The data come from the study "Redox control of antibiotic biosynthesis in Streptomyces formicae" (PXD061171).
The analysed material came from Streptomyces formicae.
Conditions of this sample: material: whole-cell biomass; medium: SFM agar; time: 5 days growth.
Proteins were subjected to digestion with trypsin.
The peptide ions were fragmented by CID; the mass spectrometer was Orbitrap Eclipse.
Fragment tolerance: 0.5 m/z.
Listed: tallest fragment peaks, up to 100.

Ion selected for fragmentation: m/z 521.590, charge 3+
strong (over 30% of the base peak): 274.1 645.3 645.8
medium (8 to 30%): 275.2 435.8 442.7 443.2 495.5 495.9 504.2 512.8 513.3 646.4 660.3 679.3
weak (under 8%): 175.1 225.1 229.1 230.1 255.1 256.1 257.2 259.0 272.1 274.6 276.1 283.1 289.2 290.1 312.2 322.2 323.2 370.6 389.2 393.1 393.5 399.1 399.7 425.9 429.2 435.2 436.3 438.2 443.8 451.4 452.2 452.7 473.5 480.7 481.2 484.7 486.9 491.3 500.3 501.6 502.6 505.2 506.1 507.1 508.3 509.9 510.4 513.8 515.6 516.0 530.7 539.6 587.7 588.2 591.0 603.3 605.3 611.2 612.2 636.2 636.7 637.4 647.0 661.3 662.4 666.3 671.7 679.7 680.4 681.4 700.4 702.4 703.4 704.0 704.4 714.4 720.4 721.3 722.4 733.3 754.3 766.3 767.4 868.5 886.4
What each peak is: 175.1 y1 +R, 274.1 y2 +V, 389.2 y3 +D, 504.2 y4 +D, 603.3 y5 +V, 660.3 y6 +G, 442.7 y8++ +SH, 679.3 b3 +(+304.21)-C(+57.02)VD, 452.2 b5++ +SH, 480.7 b6++ +G, 587.7 b8++ +VD, 645.3 b9++ +D, 505.2 y4 iso1
Match: (+304.21)-C(+57.02)VDSHGVDDVR (very high)
Formula: C57[13C]7H104N18[15N]2O23S | Theoretical neutral mass: 1561.7479 Da | Matched intensity: 36% | Cleavages seen: 7 of 10 | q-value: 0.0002 | From protein: Malonyl CoA-acyl carrier protein transacylase (KY5_7337, A0A291QLM9) | Species: Streptomyces formicae